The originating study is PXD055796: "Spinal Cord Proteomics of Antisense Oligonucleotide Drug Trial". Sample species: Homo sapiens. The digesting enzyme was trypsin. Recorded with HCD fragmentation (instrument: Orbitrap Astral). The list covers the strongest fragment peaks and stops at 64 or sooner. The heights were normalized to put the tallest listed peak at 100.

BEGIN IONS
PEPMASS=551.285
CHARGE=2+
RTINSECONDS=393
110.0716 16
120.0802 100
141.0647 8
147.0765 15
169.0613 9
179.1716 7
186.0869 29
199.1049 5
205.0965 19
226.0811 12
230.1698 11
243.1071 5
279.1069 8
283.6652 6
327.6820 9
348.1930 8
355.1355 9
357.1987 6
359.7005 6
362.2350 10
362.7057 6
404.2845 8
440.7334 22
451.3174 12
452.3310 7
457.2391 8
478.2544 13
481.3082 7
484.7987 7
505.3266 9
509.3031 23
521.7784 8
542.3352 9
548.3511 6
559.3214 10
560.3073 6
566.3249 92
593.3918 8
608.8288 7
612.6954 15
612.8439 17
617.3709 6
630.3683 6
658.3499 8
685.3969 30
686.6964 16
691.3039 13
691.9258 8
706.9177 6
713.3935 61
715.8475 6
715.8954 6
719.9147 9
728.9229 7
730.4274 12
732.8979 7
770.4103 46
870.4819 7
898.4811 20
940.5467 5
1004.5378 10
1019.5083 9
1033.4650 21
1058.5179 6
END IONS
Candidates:
- (+304.21)-GFGFGQGAG - secure
Mods: a TMTpro tag on the N-terminus | Monoisotopic mass: 1100.5575 Da | Cleavages seen: 7 of 8 | Measured neutral mass: 1100.555 Da
Explained peaks:
120.0802: immonium F
147.0765: y2
186.0869: y3-18
205.0965: int FG
243.1071: int GQG
362.2350: b1
481.3082: a2
509.3031: b2
566.3249: b3
685.3969: a4
713.3935: b4
770.4103: b5
870.4819: a6
898.4811: b6